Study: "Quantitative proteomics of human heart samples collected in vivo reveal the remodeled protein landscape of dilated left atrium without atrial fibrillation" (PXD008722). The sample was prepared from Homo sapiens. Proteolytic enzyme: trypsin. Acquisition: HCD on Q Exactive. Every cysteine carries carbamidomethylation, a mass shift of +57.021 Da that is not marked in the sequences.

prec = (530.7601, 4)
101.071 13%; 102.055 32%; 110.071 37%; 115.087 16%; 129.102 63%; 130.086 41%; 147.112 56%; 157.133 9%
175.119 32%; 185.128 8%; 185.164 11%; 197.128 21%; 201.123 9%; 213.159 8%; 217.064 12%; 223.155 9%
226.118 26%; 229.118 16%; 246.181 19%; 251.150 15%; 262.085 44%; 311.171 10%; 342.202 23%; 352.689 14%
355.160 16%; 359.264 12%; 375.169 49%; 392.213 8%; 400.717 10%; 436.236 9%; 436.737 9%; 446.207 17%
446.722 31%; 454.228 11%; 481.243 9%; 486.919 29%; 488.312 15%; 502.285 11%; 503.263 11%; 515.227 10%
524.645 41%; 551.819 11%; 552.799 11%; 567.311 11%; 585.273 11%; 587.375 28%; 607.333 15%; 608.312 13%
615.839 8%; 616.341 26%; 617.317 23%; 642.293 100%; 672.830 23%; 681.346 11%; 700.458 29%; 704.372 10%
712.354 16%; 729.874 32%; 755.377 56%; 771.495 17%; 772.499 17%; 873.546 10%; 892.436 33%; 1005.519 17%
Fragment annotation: [(101.071, "imm Q"), (102.055, "imm E"), (110.071, "imm H"), (157.133, "internal-LA-CO"), (175.119, "y1"), (185.128, "internal-LA"), (185.164, "internal-VL-CO"), (201.123, "internal-EV-CO"), (213.159, "internal-VL"), (223.155, "internal-LH-CO"), (226.118, "internal-PQ"), (229.118, "internal-EV"), (251.150, "internal-LH"), (262.085, "b2"), (311.171, "b3-CH4SO"), (342.202, "internal-EVL"), (355.160, "internal-EPQ"), (375.169, "b3"), (446.207, "b4"), (446.722, "y8 2+"), (454.228, "internal-PQEV"), (486.919, "y13 3+"), (503.263, "y9 2+"), (515.227, "b5-H2O"), (552.799, "y10 2+"), (567.311, "internal-PQEVL"), (585.273, "y5"), (608.312, "y11-H2O 2+"), (617.317, "y11 2+"), (642.293, "y6"), (672.830, "y12-NH3 2+"), (681.346, "y12 2+"), (704.372, "internal-PQEVLH"), (729.874, "y13 2+"), (755.377, "y7"), (892.436, "y8"), (1005.519, "y9")]
Call: M[Oxidation]NLASEPQEVLHIGSAHN[Deamidated]R
How sure: 95%
Competing matches: n/a
Bonds covered: 13 of 18 | Protein: PDZ and LIM domain protein 1 (PDLIM1, O00151) | Protein positions: 104-122 | Order taken from the database: M1-N2, S5-E6, S15-N18